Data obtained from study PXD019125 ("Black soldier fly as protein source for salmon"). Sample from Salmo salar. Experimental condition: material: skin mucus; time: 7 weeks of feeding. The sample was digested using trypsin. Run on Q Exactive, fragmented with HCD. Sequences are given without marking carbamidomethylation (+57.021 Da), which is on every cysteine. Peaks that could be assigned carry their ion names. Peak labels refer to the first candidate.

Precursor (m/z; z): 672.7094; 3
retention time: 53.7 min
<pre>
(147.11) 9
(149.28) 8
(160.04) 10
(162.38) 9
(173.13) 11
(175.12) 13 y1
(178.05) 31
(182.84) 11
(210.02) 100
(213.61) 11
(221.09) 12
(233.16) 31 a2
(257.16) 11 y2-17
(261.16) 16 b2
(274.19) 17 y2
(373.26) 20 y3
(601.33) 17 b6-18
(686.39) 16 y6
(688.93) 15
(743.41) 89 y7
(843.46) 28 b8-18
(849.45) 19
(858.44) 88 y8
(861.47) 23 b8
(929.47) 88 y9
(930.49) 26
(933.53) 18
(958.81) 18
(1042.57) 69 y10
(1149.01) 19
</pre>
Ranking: {"LFLGTSELILADGNAQVVR": "99%"}
Molecular formula: C90H150N24O28
Theoretical neutral mass: 2015.1051 Da
Precursor mass error: +0.6 ppm
Explained intensity: 62%
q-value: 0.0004
Protein: Mucin-5AC (LOC106562293, A0ABM3CII3)
Order not shown by the fragments: L1-F2, L3-L8, N14-Q16